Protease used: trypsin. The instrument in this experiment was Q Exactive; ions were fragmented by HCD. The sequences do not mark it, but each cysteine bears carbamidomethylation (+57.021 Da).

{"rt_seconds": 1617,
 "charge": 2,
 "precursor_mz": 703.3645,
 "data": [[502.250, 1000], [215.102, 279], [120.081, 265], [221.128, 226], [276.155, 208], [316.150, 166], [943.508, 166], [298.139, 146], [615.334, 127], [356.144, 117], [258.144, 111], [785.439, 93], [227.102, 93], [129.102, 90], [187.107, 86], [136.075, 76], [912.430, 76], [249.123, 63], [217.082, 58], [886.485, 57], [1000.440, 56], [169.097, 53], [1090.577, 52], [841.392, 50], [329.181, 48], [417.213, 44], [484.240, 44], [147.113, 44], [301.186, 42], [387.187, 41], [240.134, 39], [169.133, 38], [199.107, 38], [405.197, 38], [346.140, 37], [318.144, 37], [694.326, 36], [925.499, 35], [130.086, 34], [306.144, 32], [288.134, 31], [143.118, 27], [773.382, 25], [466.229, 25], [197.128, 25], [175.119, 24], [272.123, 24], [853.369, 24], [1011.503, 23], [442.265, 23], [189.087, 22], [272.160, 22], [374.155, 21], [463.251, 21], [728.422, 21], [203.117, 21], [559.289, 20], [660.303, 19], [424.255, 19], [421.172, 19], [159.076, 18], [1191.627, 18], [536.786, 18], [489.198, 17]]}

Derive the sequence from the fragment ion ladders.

The neutral mass is 1404.714 Da for the 2+ precursor at m/z 703.3645.

y series, C-terminal end first, starting from the mass of water plus a proton (19.018):
y1 147.113: +128.095 = K
y2 276.155: +129.042 = E
y3 405.197: +129.042 = E
y4 502.250: +97.053 = P
y5 615.334: +113.084 = L/I
y6 728.422: +113.088 = L/I
y7 785.439: +57.017 = G
y8 886.485: +101.046 = T
y9 943.508: +57.023 = G
y10 1090.577: +147.069 = F
y11 1191.627: +101.050 = T
From the last y ion to the intact peptide (MH+): 214.09 = maybe D + V; order not shown

Stepping through the b ions from the N-terminus, beginning from a proton (1.007):
b2 215.102: +214.095 = maybe D + V; order not shown
b3 316.150: +101.048 = T

Reading, N- to C-terminus: (214.095 Da)TFGTGLLPEEK (unresolved stretches are given as masses). Leu and Ile weigh the same, so both are written L.

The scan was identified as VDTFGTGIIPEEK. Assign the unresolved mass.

214.095 Da is VD, whose residues add up to 214.095.
Total: 1404.714 Da calculated, 1404.714 Da from the precursor.

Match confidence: 99%
Ion assignments: 120.081 is Imm-F, 129.102 is y1-H2O, 130.086 is y1-NH3, 147.113 is y1, 159.076 is internal GT, 187.107 is a2, 189.087 is internal DT-CO, 199.107 is internal PE-CO, 215.102 is b2, 217.082 is internal DT, 221.128 is internal TF-CO, 227.102 is internal PE, 249.123 is internal TF, 258.144 is y2-H2O, 272.160 is internal TGI, 276.155 is y2, 288.134 is internal TFG-H2O, 298.139 is b3-H2O, 306.144 is internal TFG, 316.150 is b3, 329.181 is internal GTGI, 356.144 is internal PEE, 387.187 is y3-H2O, 405.197 is y3, 421.172 is internal DTFG, 463.251 is y9-H2O(2+), 484.240 is y4-H2O, 502.250 is y4, 536.786 is y10-H2O(2+), 615.334 is y5, 660.303 is b7-H2O, 728.422 is y6, 773.382 is b8-H2O, 785.439 is y7, 886.485 is y8, 925.499 is y9-H2O, 943.508 is y9, 1090.577 is y10, 1191.627 is y11